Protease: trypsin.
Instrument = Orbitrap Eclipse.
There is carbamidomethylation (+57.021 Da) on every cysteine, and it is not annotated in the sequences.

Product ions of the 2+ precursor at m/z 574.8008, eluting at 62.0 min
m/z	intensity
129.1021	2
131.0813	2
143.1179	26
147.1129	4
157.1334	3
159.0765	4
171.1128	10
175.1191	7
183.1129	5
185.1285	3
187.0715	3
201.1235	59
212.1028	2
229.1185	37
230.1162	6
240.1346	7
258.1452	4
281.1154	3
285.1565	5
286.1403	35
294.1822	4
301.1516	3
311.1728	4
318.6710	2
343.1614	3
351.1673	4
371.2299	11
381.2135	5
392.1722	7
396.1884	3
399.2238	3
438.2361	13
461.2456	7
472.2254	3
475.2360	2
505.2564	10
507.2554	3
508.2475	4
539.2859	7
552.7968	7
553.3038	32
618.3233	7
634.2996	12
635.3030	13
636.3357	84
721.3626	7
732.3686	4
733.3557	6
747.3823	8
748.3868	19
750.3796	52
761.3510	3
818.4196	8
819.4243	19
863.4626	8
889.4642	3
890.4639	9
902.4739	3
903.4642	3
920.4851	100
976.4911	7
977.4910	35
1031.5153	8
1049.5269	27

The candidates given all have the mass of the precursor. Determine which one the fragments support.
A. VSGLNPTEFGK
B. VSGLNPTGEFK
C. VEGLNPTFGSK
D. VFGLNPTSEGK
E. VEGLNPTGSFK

Answer: E
The counts of b and y ions that match are 2 for A, 3 for B, 12 for C, 3 for D and 14 for E.

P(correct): 99%
Annotation: y1-H2O at 129.1021 | int(TG-CO) at 131.0813 | y1 at 147.1129 | int(TG) at 159.0765 | int(EG) at 187.0715 | a2 at 201.1235 | int(NP) at 212.1028 | b2 at 229.1185 | a3 at 258.1452 | int(GLN) at 285.1565 | b3 at 286.1403 | y2 at 294.1822 | y6(2+) at 318.6710 | int(PTGS) at 343.1614 | a4 at 371.2299 | y3 at 381.2135 | b4 at 399.2238 | y4 at 438.2361 | y5 at 539.2859 | y6-H2O at 618.3233 | y6 at 636.3357 | y7-H2O at 732.3686 | y7-NH3 at 733.3557 | y7 at 750.3796 | y8 at 863.4626 | y9-H2O at 902.4739 | y9-NH3 at 903.4642 | y9 at 920.4851 | y10-H2O at 1031.5153 | y10 at 1049.5269
Probably co-isolated: AVSAALEIGCR, 2+, precursor 573.80. Ions: b2 at 171.1128 | y1 at 175.1191 | y3 at 392.1722 | y4 at 505.2564 | y5 at 634.2996 | y6 at 747.3823 | y7 at 818.4196 | y9 at 976.4911